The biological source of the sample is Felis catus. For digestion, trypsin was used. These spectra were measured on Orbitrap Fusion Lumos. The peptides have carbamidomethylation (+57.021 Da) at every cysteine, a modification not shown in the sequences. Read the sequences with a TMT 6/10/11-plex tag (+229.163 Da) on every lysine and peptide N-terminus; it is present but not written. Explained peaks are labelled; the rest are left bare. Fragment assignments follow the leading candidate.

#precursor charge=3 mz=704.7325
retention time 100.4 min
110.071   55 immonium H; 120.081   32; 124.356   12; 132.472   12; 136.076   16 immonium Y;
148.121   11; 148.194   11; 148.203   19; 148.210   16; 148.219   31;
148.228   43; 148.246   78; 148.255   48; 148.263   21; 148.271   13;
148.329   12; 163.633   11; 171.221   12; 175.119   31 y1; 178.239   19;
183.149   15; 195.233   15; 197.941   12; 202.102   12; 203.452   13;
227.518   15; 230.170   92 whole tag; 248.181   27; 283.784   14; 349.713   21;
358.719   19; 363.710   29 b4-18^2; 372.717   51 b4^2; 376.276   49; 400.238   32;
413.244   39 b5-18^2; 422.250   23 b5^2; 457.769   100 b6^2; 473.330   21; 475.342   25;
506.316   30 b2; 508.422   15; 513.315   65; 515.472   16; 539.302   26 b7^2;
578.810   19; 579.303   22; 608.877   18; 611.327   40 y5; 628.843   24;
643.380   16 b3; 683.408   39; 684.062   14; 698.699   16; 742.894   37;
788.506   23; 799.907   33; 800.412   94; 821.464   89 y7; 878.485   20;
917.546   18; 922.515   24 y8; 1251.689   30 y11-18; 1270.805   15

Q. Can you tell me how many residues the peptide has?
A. 16 residues.

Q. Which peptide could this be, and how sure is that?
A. IYHTVAYLTPLPQPNR [0.99]

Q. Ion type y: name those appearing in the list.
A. y1, y5, y7 and y8.

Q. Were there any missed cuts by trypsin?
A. Count: 0.

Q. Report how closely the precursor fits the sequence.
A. Since the calculated m/z is 704.7316, the error works out to +1.2 ppm.

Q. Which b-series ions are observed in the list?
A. b2, b3, b4, b5, b6 and b7.